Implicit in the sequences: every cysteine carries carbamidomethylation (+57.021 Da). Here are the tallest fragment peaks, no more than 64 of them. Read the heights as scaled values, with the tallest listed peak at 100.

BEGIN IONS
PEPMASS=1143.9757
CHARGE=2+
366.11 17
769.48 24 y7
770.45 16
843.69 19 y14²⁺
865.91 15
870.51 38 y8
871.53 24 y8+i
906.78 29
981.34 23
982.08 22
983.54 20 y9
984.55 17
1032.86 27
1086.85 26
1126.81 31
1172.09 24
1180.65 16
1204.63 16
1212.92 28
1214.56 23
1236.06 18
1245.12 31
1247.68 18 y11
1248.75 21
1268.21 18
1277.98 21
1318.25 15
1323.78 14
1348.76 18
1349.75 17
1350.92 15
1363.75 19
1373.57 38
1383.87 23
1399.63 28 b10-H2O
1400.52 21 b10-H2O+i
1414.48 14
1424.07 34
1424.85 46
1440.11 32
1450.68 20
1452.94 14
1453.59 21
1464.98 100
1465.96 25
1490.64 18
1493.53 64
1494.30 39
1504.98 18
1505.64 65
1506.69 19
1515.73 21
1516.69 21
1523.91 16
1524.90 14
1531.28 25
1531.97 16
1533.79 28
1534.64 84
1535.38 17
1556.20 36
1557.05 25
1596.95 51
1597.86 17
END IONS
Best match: YYCDYCDTYLTHESAAVR
Probability: 90%
Other contenders: n/a
Modified residues: only the fixed ones
Chemical formula: C99H139N25O34S2
Precursor mass error: +0.5 ppm
Bonds covered: 5 of 17
From protein: U1 small nuclear ribonucleoprotein C (CHLRE_09g401300v5, A0A2K3DCT7)
Order not shown by the fragments: Y1-D4, Y5-D7, T8-Y9, H12-R18

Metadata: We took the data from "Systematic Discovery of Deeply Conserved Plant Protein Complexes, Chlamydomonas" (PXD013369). The biological source of the sample is Chlamydomonas reinhardtii. Sample conditions: run type: fraction series; strain: UTEX 2337 (cell wall-less); material: whole cells; extract: nuclear extract (CelLytic PN kit); method: size exclusion fractionation (BioSep-SEC-s4000), Orbitrap Fusion; fraction: 27. The enzyme used for digestion was trypsin. Expect fragment mass errors of up to 0.5 m/z.